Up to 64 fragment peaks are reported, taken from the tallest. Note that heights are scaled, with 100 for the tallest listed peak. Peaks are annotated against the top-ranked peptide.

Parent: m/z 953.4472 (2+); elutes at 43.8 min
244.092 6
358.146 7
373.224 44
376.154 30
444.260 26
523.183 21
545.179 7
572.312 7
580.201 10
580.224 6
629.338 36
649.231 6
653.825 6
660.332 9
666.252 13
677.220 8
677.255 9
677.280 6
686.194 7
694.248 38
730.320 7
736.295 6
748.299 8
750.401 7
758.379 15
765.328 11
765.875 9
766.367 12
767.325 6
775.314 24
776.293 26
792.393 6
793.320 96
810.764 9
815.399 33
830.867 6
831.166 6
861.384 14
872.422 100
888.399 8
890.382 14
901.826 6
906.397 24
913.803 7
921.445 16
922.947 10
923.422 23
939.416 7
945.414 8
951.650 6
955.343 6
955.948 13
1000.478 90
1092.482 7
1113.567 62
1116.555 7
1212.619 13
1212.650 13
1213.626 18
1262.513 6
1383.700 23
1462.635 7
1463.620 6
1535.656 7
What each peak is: 373.22 y3 +PTR, 444.26 y4 +A, 572.31 y5 +Q, 629.34 y6 +G, 758.38 y7 +E, 815.40 y8 +G, 872.42 y9 +G, 1000.48 y10 +Q, 1113.57 y11 +L, 1212.62 y12 +V, 1383.70 y14 +GN, 523.18 b4, 580.20 b5 +G, 694.25 b6 +N, 793.32 b7 +V, 906.40 b8 +L, 1462.64 b14, 677.22 b6-NH3, 775.31 b7-H2O, 776.29 b7-NH3, 888.40 b8-H2O, 666.25 a6, 765.33 a7, 244.09 int GGE, 1213.63 y12 isotope
Top hit: (fo)-EAYMGNVLQGGEGQAPTR - leaning, 80%; alternatively something unlisted - doubtful, 20%
Neutral mass: 1904.880 Da

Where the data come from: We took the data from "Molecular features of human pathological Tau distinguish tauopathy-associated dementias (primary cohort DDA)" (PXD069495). The sample material stems from Homo sapiens. Sample details: material: cerebral cortex; clinical group: chronic traumatic encephalopathy; extract: sarkosyl-insoluble fraction. Digestion: trypsin. Acquired on timsTOF Pro.